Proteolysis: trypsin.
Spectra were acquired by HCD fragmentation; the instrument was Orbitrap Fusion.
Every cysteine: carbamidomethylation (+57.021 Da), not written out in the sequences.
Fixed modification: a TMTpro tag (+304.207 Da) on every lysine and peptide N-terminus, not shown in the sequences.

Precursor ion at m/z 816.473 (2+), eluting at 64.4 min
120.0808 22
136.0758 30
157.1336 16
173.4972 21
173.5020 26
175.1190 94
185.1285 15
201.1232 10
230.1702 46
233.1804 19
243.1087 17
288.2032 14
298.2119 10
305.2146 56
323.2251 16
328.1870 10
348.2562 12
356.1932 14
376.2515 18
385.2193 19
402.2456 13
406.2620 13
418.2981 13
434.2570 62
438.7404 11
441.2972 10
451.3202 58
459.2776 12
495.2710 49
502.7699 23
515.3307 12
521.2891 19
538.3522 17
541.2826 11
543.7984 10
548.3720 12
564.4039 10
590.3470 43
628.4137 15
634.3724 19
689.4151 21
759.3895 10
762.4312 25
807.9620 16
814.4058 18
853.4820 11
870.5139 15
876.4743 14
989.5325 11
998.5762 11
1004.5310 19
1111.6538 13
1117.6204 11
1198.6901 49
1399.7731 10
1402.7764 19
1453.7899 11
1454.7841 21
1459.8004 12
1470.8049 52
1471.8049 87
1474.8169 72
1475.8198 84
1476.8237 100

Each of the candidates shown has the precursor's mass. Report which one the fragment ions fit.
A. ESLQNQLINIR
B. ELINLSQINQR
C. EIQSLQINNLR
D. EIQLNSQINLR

Which one? A, ESLQNQLINIR. A count of matched b and y ions gives 16 for A, 3 for B, 7 for C and 7 for D.

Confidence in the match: high, 99%
Explained peaks: {"175.12": "y1", "288.20": "y2", "305.21": "tag ion", "356.19": "int. LQN", "385.22": "y3-NH3", "402.25": "y3", "406.26": "a1", "434.26": "b1", "515.33": "y4", "521.29": "b2", "628.41": "y5", "634.37": "b3", "762.43": "b4", "807.96": "prec-NH3++", "853.48": "y7-NH3", "870.51": "y7", "876.47": "b5", "998.58": "y8", "1004.53": "b6", "1111.65": "y9", "1117.62": "b7", "1198.69": "y10"}